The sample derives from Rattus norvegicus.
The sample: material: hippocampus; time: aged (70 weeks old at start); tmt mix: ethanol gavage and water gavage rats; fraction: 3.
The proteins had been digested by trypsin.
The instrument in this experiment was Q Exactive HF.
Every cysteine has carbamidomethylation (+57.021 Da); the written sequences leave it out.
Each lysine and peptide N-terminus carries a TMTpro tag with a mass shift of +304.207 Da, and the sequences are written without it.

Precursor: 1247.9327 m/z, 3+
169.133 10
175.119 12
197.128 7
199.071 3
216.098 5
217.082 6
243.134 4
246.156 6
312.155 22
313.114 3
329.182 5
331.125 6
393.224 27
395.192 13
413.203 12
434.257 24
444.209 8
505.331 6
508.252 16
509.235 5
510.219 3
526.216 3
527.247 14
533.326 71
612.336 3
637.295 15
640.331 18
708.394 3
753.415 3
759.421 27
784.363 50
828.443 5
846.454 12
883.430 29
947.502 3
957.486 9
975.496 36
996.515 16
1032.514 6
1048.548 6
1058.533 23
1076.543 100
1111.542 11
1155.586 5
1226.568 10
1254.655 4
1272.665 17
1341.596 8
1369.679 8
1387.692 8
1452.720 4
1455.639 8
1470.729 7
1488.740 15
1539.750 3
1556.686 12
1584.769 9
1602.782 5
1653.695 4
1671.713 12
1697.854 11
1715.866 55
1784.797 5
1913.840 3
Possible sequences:
* EVPESETPVDTNLIELDTNDDDIVFEDFAR	99%
Mods: only the fixed ones; Chemical formula: C156[13C]7H250N36[15N]2O62; Monoisotopic mass: 3740.7753 Da; Error: +0.3 ppm; Bond coverage: 27 of 29; Protein match: Beta-arrestin-1 (Arrb1, P29066); Species: Rattus norvegicus
Marked peaks: y1 +R at 175.119, y2 +A at 246.156, y3 +F at 393.224, y4 +D at 508.252, y5 +E at 637.295, y6 +F at 784.363, y7 +V at 883.430, y8 +I at 996.515, y9 +D at 1111.542, y10 +D at 1226.568, y11 +D at 1341.596, y12 +N at 1455.639, y13 +T at 1556.686, y14 +D at 1671.713, y15 +L at 1784.797, y16 +E at 1913.840, b1 +E at 434.257, b2 +V at 533.326, b4 +PE at 759.421, b5 +S at 846.454, b6 +E at 975.496, b7 +T at 1076.543, b9 +PV at 1272.665, b10 +D at 1387.692, b11 +T at 1488.740, b12 +N at 1602.782, b13 +L at 1715.866, y14-18 at 1653.695, b5-18 at 828.443, b6-18 at 957.486, b7-18 at 1058.533, b8-18 at 1155.586, b9-18 at 1254.655, b10-18 at 1369.679, b11-18 at 1470.729, b12-18 at 1584.769, b13-18 at 1697.854, a2 at 505.331, a6 at 947.502, a7 at 1048.548, internal VP-28 at 169.133, internal VP at 197.128, internal ES-18 at 199.071, internal TN at 216.098, internal ES at 217.082, internal IE at 243.134, internal PVD at 312.155, internal DTN-18 at 313.114, internal TNL at 329.182, internal DTN at 331.125, internal VPES at 413.203, internal DTNL at 444.209, internal PVDTN at 527.247, internal PVDTNL at 640.331